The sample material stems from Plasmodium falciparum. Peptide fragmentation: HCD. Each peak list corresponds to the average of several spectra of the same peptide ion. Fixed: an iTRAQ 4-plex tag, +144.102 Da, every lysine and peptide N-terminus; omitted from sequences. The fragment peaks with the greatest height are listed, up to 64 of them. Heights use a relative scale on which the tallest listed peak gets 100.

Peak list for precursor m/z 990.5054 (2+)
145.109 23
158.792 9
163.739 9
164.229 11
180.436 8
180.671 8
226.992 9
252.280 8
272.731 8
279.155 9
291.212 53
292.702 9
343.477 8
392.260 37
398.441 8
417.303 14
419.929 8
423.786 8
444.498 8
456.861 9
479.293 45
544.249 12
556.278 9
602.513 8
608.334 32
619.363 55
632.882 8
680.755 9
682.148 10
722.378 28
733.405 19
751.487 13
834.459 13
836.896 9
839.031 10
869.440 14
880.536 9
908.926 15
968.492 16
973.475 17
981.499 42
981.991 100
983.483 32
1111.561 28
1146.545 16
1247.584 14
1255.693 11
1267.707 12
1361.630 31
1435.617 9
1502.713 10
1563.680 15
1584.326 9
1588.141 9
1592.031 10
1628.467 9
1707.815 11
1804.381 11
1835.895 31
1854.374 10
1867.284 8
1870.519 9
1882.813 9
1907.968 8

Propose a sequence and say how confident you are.
KSDNTYNFNESTK
Certainty: secure, 99%

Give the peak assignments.
y_1 291.21, y_2 392.26, y_3 479.29, y_4 608.33, y_5 722.38, y_6 869.44, y_7 983.48, y_8 1146.55, y_9 1247.58, y_10 1361.63, y_12 1563.68, b_1 417.30, b_3 619.36, b_4 733.41, b_5 834.46, b_7 1111.56, b_7²⁺ 556.28, b_12-NH3²⁺ 836.90, parent-H2O²⁺ 981.50, parent-NH3²⁺ 981.99, intact tag 145.11

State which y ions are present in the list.
y1, y2, y3, y4, y5, y6, y7, y8, y9, y10 and y12.